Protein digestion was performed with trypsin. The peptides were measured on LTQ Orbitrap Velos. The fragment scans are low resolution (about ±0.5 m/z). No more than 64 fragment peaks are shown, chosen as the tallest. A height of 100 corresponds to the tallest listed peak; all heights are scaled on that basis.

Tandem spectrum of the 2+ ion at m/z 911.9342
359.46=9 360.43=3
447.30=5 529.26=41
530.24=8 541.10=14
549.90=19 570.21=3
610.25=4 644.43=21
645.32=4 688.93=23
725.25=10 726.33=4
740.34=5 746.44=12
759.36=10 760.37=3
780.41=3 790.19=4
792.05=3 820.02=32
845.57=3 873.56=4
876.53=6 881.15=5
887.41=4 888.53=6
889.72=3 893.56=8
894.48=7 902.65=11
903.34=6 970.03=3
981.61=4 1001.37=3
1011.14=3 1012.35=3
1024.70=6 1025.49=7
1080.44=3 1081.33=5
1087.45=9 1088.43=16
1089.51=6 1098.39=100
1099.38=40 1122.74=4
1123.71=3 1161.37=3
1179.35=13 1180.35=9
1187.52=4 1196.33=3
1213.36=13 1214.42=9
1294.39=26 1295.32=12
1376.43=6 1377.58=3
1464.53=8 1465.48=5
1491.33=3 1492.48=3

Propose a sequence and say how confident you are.
- ALFDYDPNKDDGLPSR - 0.99

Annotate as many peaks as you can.
b4: 447.30
y5: 529.26
y5 M+1: 530.24
y10^2+: 549.90
b5: 610.25
y6: 644.43
y6 M+1: 645.32
y12^2+: 688.93
b6: 725.25
b6 M+1: 726.33
y13^2+: 746.44
y7: 759.36
y7 M+1: 760.37
y14^2+: 820.02
y15^2+: 876.53
y8: 887.41
p-H2O^2+: 902.65
y9: 1001.37
y10-H2O: 1080.44
y10: 1098.39
y10 M+1: 1099.38
b10-H2O: 1161.37
b10: 1179.35
b10 M+1: 1180.35
y11: 1213.36
y11 M+1: 1214.42
b11: 1294.39
b11 M+1: 1295.32
y12: 1376.43
y12 M+1: 1377.58
b13: 1464.53
b13 M+1: 1465.48

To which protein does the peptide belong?
Disks large 1 tumor suppressor protein (BEMITA_LOCUS1942, A0A9P0A353), residues 157 to 172.

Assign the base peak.
m/z 1098.39 = y10; the last 10 residues (PNKDDGLPSR), charge 1+.

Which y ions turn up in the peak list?
y5, y6, y7, y8, y9, y10, y11, y12, y13, y14 and y15.

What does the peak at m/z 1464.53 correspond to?
Ion b13 is the peak at m/z 1464.53: the first 13 residues (ALFDYDPNKDDGL), charge 1+.